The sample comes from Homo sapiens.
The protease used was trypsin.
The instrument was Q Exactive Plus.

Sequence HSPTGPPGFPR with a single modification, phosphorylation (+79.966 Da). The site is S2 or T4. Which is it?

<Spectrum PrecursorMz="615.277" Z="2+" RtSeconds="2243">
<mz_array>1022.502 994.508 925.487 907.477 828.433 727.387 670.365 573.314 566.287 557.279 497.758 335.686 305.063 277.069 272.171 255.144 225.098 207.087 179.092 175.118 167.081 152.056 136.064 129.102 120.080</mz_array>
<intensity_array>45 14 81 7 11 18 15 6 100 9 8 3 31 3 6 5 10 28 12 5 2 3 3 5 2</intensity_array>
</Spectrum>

The peptide is HS(+79.97)PTGPPGFPR, with the modification on S2. The ions b2 at 305.063, y8 at 828.433 and y9 at 925.487 fit S2 and not T4.

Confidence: 0.99
Fragment matches: imm. F 120.080, y1 175.118, b2-H3PO4 207.087, y2-NH3 255.144, y2 272.171, a2 277.069, b2 305.063, y6²⁺ 335.686, y10-H3PO4²⁺ 497.758, precursor-H3PO4²⁺ 566.287, y5 573.314, y6 670.365, y7 727.387, y8 828.433, y9-H2O 907.477, y9 925.487, y10-H3PO4 994.508